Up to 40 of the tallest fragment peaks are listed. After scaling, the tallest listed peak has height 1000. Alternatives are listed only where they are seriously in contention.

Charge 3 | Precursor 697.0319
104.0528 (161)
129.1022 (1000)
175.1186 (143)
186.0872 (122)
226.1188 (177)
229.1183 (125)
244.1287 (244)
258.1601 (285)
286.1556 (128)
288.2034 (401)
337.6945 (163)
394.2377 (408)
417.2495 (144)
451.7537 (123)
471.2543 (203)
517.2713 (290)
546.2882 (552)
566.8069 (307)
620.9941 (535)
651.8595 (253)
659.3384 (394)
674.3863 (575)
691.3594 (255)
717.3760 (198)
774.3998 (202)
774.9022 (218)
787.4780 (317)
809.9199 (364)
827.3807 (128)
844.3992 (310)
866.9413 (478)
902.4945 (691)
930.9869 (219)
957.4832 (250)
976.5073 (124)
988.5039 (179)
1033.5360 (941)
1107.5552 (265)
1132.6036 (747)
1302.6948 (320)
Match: IDKNANMGIVMDIKEELR, high
PTMs: none | Molecular formula: C88H153N25O29S2 | Theoretical neutral mass: 2088.0707 Da | Error: +1.5 ppm | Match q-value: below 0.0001 | From protein: Biopolymer transport protein ExbD/TolR (Celly_1829, F0RC18) | Protein positions: 122-139 | Species: Cellulophaga lytica | Measured neutral mass: 2088.074 Da
Assigned peaks:
104.0528 (161) [immonium M]
129.1022 (1000) [unknown]
175.1186 (143) [y1]
186.0872 (122) [int NA]
226.1188 (177) [unknown]
229.1183 (125) [b2]
244.1287 (244) [int DK]
258.1601 (285) [unknown]
286.1556 (128) [unknown]
288.2034 (401) [y2]
337.6945 (163) [y5(2+)]
394.2377 (408) [y6(2+)]
417.2495 (144) [y3]
451.7537 (123) [y7(2+)]
471.2543 (203) [b4]
517.2713 (290) [y8(2+)]
546.2882 (552) [y4]
566.8069 (307) [y9(2+)]
620.9941 (535) [y16(3+)]
651.8595 (253) [y11(2+)]
659.3384 (394) [y17(3+)]
674.3863 (575) [y5]
691.3594 (255) [precursor-NH3(3+)]
717.3760 (198) [y12(2+)]
774.3998 (202) [y13(2+)]
774.9022 (218) [y13(2+)+i]
787.4780 (317) [unknown]
809.9199 (364) [y14(2+)]
827.3807 (128) [unknown]
844.3992 (310) [b8]
866.9413 (478) [y15(2+)]
902.4945 (691) [y7]
930.9869 (219) [y16(2+)]
957.4832 (250) [b9]
976.5073 (124) [unknown]
988.5039 (179) [y17(2+)]
1033.5360 (941) [y8]
1107.5552 (265) [unknown]
1132.6036 (747) [y9]
1302.6948 (320) [unknown]

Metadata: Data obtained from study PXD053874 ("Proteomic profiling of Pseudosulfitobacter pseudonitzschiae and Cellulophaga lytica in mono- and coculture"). The study covers Cellulophaga lytica and Pseudosulfitobacter pseudonitzschiae. Experimental condition: material: cells from agar colonies; medium: RMAR agar (1.2% agar). The protease used was trypsin. Data were collected with HCD fragmentation on Orbitrap Exploris 480.